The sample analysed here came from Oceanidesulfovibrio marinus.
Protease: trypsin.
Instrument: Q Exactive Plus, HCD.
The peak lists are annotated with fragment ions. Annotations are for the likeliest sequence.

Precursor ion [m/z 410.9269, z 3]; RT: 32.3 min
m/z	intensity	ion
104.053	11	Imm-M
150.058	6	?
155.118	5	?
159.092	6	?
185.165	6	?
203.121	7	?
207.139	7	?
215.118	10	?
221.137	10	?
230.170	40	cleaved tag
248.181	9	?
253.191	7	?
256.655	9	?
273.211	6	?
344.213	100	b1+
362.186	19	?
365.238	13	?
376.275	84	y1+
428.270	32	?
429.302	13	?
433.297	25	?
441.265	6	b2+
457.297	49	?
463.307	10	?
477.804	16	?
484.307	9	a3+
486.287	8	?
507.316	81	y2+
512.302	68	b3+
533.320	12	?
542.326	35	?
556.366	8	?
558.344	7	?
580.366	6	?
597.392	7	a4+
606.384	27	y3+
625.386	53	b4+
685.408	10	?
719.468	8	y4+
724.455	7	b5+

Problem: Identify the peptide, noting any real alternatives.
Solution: [TMT6plex]-NPALVMK[TMT6plex] (very strong, 99%)